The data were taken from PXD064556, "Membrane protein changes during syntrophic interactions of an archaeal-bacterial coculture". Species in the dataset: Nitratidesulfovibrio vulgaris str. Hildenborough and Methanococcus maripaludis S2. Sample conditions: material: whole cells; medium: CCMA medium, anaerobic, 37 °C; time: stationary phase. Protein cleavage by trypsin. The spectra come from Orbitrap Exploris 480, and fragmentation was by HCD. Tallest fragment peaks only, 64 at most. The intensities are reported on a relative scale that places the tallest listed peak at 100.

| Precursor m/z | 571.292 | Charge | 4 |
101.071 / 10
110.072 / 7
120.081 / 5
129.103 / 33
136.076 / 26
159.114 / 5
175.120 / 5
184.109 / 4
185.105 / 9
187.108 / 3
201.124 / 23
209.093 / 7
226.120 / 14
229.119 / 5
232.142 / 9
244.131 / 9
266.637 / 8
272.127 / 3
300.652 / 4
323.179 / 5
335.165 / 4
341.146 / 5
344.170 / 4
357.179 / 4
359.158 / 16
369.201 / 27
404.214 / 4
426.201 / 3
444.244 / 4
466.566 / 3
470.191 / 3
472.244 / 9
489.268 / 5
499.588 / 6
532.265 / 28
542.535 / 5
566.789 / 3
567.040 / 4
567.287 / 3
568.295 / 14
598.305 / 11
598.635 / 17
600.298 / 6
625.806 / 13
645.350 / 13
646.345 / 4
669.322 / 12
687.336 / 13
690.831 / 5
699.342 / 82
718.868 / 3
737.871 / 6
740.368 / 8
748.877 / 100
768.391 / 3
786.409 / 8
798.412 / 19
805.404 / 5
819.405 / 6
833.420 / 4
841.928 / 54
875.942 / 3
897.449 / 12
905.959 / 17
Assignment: DKDIQSVVFDRNGYLYHGR
Confidence: near certain
Modifications: none; Calculated monoisotopic mass: 2281.1240 Da; Cleavages seen: 16 of 18; Species: Nitratidesulfovibrio vulgaris
Interpreted peaks:
101.071 / 10 "imm(Q)"
110.072 / 7 "imm(H)"
120.081 / 5 "imm(F)"
129.103 / 33 "?"
136.076 / 26 "imm(Y)"
159.114 / 5 "int(SV-CO)"
175.120 / 5 "y1"
184.109 / 4 "?"
185.105 / 9 "y3 2+"
187.108 / 3 "int(SV)"
201.124 / 23 "int(DI-CO)"
209.093 / 7 "?"
226.120 / 14 "b2-H2O"
229.119 / 5 "int(DI)"
232.142 / 9 "y2"
244.131 / 9 "b2"
266.637 / 8 "y4 2+"
272.127 / 3 "?"
300.652 / 4 "b5 2+"
323.179 / 5 "y5 2+"
335.165 / 4 "b6-H2O 2+"
341.146 / 5 "b3-H2O"
344.170 / 4 "b6 2+"
357.179 / 4 "int(DIQ)"
359.158 / 16 "b3"
369.201 / 27 "y3"
404.214 / 4 "?"
426.201 / 3 "?"
444.244 / 4 "?"
466.566 / 3 "y11 3+"
470.191 / 3 "?"
472.244 / 9 "b4"
489.268 / 5 "?"
499.588 / 6 "y12 3+"
532.265 / 28 "y4"
542.535 / 5 "y18 4+"
566.789 / 3 "parent-H2O 4+"
567.040 / 4 "parent-NH3 4+"
567.287 / 3 "parent-NH3 4+ iso1"
568.295 / 14 "y9 2+"
598.305 / 11 "?"
598.635 / 17 "?"
600.298 / 6 "b5"
625.806 / 13 "y10 2+"
645.350 / 13 "y5"
646.345 / 4 "?"
669.322 / 12 "b6-H2O"
687.336 / 13 "b6"
690.831 / 5 "y11-NH3 2+"
699.342 / 82 "y11 2+"
718.868 / 3 "?"
737.871 / 6 "b13 2+"
740.368 / 8 "y12-NH3 2+"
748.877 / 100 "y12 2+"
768.391 / 3 "b7-H2O"
786.409 / 8 "b7"
798.412 / 19 "y13 2+"
805.404 / 5 "?"
819.405 / 6 "b14 2+"
833.420 / 4 "y14-NH3 2+"
841.928 / 54 "y14 2+"
875.942 / 3 "b15 2+"
897.449 / 12 "y15-NH3 2+"
905.959 / 17 "y15 2+"